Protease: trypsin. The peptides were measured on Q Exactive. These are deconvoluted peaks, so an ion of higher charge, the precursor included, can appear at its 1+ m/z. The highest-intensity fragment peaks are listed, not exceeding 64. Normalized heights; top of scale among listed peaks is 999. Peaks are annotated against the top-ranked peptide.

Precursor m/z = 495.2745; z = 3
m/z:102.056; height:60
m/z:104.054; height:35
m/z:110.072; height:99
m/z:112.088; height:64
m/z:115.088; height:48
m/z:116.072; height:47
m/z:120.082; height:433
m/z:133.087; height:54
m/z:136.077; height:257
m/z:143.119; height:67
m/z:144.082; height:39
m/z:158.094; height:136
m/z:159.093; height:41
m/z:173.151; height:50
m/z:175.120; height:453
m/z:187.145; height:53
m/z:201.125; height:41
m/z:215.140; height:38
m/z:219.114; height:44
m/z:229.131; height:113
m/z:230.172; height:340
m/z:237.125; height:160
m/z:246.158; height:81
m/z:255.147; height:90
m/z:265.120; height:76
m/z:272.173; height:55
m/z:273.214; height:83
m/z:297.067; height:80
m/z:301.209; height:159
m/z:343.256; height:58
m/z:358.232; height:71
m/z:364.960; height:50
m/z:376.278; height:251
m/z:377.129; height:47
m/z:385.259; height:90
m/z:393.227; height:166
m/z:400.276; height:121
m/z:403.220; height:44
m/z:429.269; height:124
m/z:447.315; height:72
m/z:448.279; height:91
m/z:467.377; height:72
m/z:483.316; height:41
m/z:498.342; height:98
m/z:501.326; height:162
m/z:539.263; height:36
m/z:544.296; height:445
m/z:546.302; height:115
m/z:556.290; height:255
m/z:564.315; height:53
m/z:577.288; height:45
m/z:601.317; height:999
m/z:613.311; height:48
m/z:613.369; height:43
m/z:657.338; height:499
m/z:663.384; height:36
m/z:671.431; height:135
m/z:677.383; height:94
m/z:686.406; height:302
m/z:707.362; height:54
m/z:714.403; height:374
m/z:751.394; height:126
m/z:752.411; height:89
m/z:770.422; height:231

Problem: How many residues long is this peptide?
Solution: Its length is 12 residues.

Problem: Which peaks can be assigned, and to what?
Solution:
- y1, 175.12
- y2, 246.16
- y3, 393.23
- y4, 556.29
- y5, 657.34
- y6, 770.42
- b1, 301.21
- b2, 358.23
- b3, 429.27
- b4, 544.30
- b5, 601.32
- b6, 714.40
- y1-NH3, 158.09
- y2-NH3, 229.13
- y4-NH3, 539.26
- y6-H2O, 752.41
- a1, 273.21
- a6, 686.41
- int LT-CO, 187.15
- int LT, 215.14
- int FA, 219.11
- int TY-CO, 237.13
- int TY, 265.12
- imm(R-NH3), 112.09
- imm(F), 120.08
- imm(Y), 136.08
- tag ion, 230.17

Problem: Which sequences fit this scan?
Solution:
1) [+229.1629]-AGADGILTYFAR (prob. 99%)

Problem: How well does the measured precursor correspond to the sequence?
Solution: Theoretical m/z = 495.2751, thus error = -1.1 ppm.

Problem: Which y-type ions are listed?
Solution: y1, y2, y3, y4, y5 and y6.

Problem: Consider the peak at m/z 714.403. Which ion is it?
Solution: Ion b6 is the peak at m/z 714.403: the first 6 residues (AGADGI), charge 1+.

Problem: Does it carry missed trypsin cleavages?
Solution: Zero.